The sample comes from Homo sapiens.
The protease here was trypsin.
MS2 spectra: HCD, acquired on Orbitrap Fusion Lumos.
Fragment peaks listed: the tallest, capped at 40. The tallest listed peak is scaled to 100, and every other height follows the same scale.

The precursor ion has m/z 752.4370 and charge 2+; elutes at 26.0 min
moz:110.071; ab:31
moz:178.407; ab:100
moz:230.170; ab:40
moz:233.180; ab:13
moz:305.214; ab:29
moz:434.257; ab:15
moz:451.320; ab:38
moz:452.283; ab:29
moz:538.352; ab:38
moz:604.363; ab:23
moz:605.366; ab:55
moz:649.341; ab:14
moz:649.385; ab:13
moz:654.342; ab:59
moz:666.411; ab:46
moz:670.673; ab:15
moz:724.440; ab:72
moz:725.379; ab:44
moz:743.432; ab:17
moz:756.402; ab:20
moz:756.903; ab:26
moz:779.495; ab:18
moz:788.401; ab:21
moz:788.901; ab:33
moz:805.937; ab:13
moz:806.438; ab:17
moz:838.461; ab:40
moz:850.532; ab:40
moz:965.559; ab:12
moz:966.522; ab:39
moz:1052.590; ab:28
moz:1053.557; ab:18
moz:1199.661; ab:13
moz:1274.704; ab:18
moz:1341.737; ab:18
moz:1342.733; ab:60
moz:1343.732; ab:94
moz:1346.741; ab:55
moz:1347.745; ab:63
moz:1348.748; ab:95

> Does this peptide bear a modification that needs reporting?
Yes, list a TMTpro tag on the N-terminus and a TMTpro tag on K8.

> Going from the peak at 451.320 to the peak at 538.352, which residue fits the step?
Peak-to-peak difference 87.032; matches serine (S), residue mass 87.032.

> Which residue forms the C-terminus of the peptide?
Residue: lysine (K).

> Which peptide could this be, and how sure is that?
1) (+304.21)-FSDAIQSK(+304.21)	high

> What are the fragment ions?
[(654.342, "b3"), (666.411, "y3"), (725.379, "b4"), (850.532, "y5"), (838.461, "b5"), (966.522, "b6"), (538.352, "y2"), (451.320, "y1"), (452.283, "b1"), (305.214, "cleaved tag"), (1052.590, "y7"), (779.495, "y4"), (1053.557, "b7"), (743.432, "parent-H2O^2"), (649.385, "y3-NH3"), (965.559, "y6")]